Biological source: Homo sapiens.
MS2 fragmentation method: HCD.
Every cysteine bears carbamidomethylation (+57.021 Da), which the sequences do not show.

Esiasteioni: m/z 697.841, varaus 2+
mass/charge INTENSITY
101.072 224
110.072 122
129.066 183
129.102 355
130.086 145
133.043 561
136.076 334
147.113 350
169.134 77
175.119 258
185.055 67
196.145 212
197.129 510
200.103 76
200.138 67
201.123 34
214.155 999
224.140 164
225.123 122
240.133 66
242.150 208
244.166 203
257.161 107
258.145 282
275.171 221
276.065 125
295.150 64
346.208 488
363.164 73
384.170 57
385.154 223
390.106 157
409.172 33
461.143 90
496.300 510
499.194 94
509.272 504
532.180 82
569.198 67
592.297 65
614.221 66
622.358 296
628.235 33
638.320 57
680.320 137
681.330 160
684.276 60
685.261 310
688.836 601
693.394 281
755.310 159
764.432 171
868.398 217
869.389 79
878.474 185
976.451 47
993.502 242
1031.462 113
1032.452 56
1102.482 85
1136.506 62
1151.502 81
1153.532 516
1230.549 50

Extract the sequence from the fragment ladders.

Precursor record: m/z 697.841 | charge 2+ | neutral mass 1393.667 Da.

y ions in order from the C-terminus, measured from water plus a proton (19.018):
y1 147.113: +128.095 = K
y2 275.171: +128.058 = Q
y3 346.208: +71.037 = A
y4 509.272: +163.064 = Y
y5 622.358: +113.086 = L/I
y6 693.394: +71.036 = A
y7 764.432: +71.038 = A
y8 878.474: +114.042 = N
y9 993.502: +115.028 = D
y10 1153.532: +160.030 = C(+57.02)
Mass difference, last y ion to MH+: 241.14 = tentatively L/I + Q, order unknown

These steps get as far as [241.14 Da]CDNAALYAQK, leaving the gaps open. Each L may be isoleucine.

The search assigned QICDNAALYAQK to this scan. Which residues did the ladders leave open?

The gap of 241.14 is QI, calculated 241.143.
Total: 1393.666 Da calculated, 1393.667 Da from the precursor.

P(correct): 99%
Peak labels:
mz,ion
101.072,a1
129.102,y1-H2O
130.086,y1-NH3
133.043,imm. C(cam)
136.076,imm. Y
147.113,y1
200.103,int. AQ
214.155,a2
224.140,b2-H2O
225.123,b2-NH3
242.150,b2
257.161,y2-H2O
258.145,y2-NH3
275.171,y2
276.065,int. CD
346.208,y3
363.164,int. YAQ
384.170,b3-H2O
385.154,b3-NH3
390.106,int. CDN
461.143,int. CDNA
499.194,b4-H2O
509.272,y4
614.221,b5-NH3
622.358,y5
684.276,b6-H2O
685.261,b6-NH3
688.836,prec-H2O++
693.394,y6
755.310,b7-H2O
764.432,y7
868.398,b8-H2O
869.389,b8-NH3
878.474,y8
993.502,y9
1031.462,b9-H2O
1032.452,b9-NH3
1136.506,y10-NH3
1153.532,y10
1230.549,b11-H2O